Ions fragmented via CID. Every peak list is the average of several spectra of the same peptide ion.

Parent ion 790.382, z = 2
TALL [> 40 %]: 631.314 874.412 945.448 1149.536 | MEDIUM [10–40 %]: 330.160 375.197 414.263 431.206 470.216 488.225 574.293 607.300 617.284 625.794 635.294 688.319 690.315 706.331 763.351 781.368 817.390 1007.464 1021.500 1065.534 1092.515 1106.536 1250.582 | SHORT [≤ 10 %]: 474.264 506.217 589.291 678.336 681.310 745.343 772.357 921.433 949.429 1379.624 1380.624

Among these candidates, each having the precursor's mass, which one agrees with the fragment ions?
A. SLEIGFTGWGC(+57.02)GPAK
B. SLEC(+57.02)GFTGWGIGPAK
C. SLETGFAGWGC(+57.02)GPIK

C, i.e. SLETGFAGWGC(+57.02)GPIK. Matched b and y ion counts: 6 for A, 5 for B and 19 for C.

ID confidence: very strong
Peak annotations:
ion	m/z
y8	874.412
y9	945.448
y6	631.314
y11	1149.536
y7	817.390
y10	1092.515
b7	706.331
y12	1250.582
precursor-H2O++	781.368
b3	330.160
b6	635.294
y13++	690.315
b5	488.225
b7-H2O	688.319
b6-H2O	617.284
b4	431.206
b5-H2O	470.216
a6	607.300
y12++	625.794
y4	414.263
y5	574.293
b8	763.351
a7	678.336
b9	949.429
y13 M+1	1380.624
b8-H2O	745.343
y13	1379.624
y13-H2O++	681.310
a9	921.433